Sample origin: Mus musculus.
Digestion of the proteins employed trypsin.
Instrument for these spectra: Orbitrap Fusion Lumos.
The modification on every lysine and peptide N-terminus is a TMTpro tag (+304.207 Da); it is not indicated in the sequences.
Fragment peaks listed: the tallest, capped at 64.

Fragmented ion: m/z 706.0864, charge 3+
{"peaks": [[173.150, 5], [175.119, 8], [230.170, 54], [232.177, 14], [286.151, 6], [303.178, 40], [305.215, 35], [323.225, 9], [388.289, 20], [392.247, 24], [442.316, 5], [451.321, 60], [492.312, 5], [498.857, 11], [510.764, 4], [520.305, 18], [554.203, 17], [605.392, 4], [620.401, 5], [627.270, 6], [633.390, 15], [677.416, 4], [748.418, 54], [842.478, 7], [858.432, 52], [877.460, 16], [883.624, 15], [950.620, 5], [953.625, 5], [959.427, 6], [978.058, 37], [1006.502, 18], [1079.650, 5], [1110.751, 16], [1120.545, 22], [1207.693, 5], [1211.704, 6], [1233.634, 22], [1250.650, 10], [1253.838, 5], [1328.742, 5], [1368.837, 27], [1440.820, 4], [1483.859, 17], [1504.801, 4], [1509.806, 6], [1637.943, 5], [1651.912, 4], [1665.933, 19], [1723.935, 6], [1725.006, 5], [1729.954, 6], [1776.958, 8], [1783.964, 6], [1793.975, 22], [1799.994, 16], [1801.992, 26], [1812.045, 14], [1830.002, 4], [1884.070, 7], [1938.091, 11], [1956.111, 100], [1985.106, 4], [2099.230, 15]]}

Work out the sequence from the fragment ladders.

The neutral mass is 2115.237 Da for the 3+ precursor at m/z 706.0864.

In the y series, reading runs from the C-terminus and begins at water plus a proton (19.018):
y1 451.321: +432.303 = K(+304.21)
y2 883.624: +432.303 = K(+304.21)
y4 1110.751: +227.127 = possibly A + R, or L/I + N, or Q + V
y6 1368.837: +258.086 = tentatively E + E
y7 1483.859: +115.022 = D
y9 1725.006: +241.147 = possibly L/I + Q
Between the last y ion and the whole peptide (MH+): 391.24 = S with the terminal +304.21

The b ladder begins at 1.007 (a proton) and is read from the N-terminus:
b1 392.247: +391.240 = S with the terminal +304.21
b2 520.305: +128.058 = Q
b3 633.390: +113.085 = L/I
b4 748.418: +115.028 = D
b5 877.460: +129.042 = E
b6 1006.502: +129.042 = E
b7 1120.545: +114.043 = N
b8 1233.634: +113.089 = L/I
b9 1665.933: +432.299 = K(+304.21)
What remains between the final b ion and the whole peptide (MH+, less water)? 432.30 = K(+304.21)

SQLDEENLKK, calculated mass 2115.236 Da, is the peptide that was matched. These steps cannot tell L from I.

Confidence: 0.99
Assignments: 451.32 (y1), 748.42 (b4), 305.22 (tag ion), 1368.84 (y6), 392.25 (b1), 1120.55 (b7), 1233.63 (b8), 1665.93 (b9), 520.31 (b2), 1006.50 (b6), 1483.86 (y7), 1110.75 (y4), 877.46 (b5), 883.62 (y2), 633.39 (b3), 498.86 (y3++), 442.32 (y2++), 620.40 (y5++), 1725.01 (y9), 492.31 (a2), 1637.94 (a9), 605.39 (a3)